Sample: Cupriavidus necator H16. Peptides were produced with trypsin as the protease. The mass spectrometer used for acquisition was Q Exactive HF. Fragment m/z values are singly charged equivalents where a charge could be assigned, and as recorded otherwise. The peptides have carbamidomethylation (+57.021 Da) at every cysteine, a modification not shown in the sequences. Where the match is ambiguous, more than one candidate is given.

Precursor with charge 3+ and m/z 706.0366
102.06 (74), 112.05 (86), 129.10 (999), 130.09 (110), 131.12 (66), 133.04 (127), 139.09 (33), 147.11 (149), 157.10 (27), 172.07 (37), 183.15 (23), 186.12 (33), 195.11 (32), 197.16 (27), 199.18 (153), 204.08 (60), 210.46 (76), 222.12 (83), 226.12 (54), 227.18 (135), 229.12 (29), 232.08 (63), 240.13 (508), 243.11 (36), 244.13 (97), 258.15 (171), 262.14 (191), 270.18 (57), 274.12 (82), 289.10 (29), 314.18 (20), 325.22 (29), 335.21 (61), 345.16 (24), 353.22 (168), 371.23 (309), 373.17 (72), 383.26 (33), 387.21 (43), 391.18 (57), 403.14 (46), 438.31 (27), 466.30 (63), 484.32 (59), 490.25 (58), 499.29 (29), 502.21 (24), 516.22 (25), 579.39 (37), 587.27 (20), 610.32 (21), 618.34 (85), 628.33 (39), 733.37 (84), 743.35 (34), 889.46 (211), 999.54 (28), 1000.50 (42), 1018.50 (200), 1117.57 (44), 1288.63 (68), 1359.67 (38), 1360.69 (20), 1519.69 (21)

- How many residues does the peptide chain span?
  19 amino acid residues.

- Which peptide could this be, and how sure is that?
  EKIILCAGNVEGVDKVEDK, 99%

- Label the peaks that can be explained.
  147.11  y1 +K
262.14  y2 +D
391.18  y3 +E
490.25  y4 +V
618.34  y5 +K
733.37  y6 +D
889.46  y8 +GV
1018.50  y9 +E
1117.57  y10 +V
1288.63  y12 +GN
1359.67  y13 +A
1519.69  y14 +C
258.15  b2 +EK
371.23  b3 +I
484.32  b4 +I
999.54  b9
129.10  y1-H2O
130.09  y1-NH3
244.13  y2-H2O
373.17  y3-H2O
1000.50  y9-H2O
240.13  b2-H2O
353.22  b3-H2O
466.30  b4-H2O
579.39  b5-H2O
102.06  a1
157.10  int. GV
172.07  int. GN
199.18  int. II-CO
204.08  int. CA-CO
227.18  int. II
229.12  int. VE
232.08  int. CA
243.11  int. AGN
274.12  int. LC
289.10  int. CAG
345.16  int. LCA
387.21  int. ILC
403.14  int. CAGN
133.04  C(cam) immonium

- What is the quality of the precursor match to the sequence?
  From the calculated m/z, 706.0367, an error of -0.1 ppm follows.